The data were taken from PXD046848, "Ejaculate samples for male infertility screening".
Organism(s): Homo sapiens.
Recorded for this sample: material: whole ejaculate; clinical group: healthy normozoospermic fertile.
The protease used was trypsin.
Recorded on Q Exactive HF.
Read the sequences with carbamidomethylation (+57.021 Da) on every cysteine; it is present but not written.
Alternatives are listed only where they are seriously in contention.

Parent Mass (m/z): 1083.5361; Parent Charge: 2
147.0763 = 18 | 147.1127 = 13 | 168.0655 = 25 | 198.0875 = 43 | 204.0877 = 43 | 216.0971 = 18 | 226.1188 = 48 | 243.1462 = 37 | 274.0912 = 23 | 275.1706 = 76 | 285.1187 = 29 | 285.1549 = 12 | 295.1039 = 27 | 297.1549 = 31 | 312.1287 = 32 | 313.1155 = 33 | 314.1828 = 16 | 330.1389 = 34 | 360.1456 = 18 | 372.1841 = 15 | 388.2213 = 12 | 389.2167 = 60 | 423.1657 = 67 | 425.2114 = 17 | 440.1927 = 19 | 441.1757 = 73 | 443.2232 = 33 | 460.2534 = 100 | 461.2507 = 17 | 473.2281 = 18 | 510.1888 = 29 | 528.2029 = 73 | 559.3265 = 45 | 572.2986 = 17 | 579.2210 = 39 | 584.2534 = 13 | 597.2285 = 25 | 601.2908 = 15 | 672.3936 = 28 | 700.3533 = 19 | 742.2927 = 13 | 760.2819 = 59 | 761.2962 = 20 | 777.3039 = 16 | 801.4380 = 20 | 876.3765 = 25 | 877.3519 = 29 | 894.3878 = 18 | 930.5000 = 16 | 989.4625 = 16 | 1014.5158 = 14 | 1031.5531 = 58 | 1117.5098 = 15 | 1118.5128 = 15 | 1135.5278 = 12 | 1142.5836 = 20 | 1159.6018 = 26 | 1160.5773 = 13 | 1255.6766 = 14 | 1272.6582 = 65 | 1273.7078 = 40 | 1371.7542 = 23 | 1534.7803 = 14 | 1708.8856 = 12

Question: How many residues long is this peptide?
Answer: 20 residues in total.

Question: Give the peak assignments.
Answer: {"y1 +Q": 147.0763, "y2 +K": 275.1706, "y3 +N": 389.2167, "y4 +A": 460.2534, "y5 +V": 559.3265, "y6 +L": 672.3936, "y7 +E": 801.4380, "y8 +E": 930.5000, "y9 +T": 1031.5531, "y10 +Q": 1159.6018, "y11 +L": 1272.6582, "y12 +V": 1371.7542, "y15 +SSY": 1708.8856, "b4": 330.1389, "b9": 894.3878, "b11 +LQ": 1135.5278, "y3-NH3": 372.1841, "y4-NH3": 443.2232, "y9-NH3": 1014.5158, "y10-NH3": 1142.5836, "y11-NH3": 1255.6766, "b4-H2O": 312.1287, "b4-NH3": 313.1155, "b5-H2O": 440.1927, "b5-NH3": 441.1757, "b6-NH3": 528.2029, "b8-H2O": 777.3039, "b9-H2O": 876.3765, "b9-NH3": 877.3519, "b10-H2O": 989.4625, "b11-H2O": 1117.5098, "b11-NH3": 1118.5128, "SQ-H2O internal": 198.0875, "SQ internal": 216.0971, "NK internal": 243.1462, "VAN internal": 285.1549, "ANK internal": 314.1828, "TEEL internal": 473.2281}

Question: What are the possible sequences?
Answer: QGGSQSSYVLQTEELVANKQ
Reliability: almost certain, 99%

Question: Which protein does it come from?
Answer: Semenogelin-1 (SEMG1, P04279), residues 187 to 206.